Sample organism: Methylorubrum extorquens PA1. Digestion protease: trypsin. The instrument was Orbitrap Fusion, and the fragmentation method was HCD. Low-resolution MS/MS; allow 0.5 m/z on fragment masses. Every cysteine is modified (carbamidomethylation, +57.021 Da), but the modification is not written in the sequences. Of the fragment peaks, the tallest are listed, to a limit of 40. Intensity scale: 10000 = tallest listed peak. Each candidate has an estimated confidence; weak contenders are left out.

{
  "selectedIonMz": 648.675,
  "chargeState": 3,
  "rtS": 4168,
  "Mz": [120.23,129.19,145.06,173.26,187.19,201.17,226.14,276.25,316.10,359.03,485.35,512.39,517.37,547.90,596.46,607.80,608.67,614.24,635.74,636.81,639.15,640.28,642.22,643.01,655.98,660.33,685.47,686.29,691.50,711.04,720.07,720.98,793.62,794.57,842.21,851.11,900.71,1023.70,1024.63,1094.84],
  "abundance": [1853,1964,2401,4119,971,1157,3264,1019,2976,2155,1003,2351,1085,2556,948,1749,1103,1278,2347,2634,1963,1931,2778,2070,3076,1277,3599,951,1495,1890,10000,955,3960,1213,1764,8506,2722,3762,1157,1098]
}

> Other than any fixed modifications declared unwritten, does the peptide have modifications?
Yes, list carbamylation on the N-terminus.

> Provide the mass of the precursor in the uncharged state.
It comes to 1943.003 Da, via (m/z − 1.00728) × 3.

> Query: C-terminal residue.
Lysine, written K.

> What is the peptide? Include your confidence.
[Carbamyl]-TVDFGATDAPLKPAQLEK
Confidence in the match: strong
Other candidates: nothing close

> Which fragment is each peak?
120.23 -> imm F, 129.19 -> y1-H2O, 145.06 -> b1, 226.14 -> b2-H2O, 276.25 -> y2, 359.03 -> b3, 512.39 -> y9^2, 517.37 -> y4, 547.90 -> y10^2, 596.46 -> y11-H2O^2, 655.98 -> y12^2, 685.47 -> y6, 686.29 -> y6 M+1, 691.50 -> y13^2, 711.04 -> y14-H2O^2, 720.07 -> y14^2, 793.62 -> y15^2, 842.21 -> y16-H2O^2, 851.11 -> y16^2, 900.71 -> y17^2, 1023.70 -> y9, 1024.63 -> y9 M+1, 1094.84 -> y10

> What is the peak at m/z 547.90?
For m/z 547.90, the assignment is y10^2: the last 10 residues (APLKPAQLEK), charge 2+.

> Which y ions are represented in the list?
y2, y4, y6, y9, y10, y12, y13, y14, y15, y16 and y17.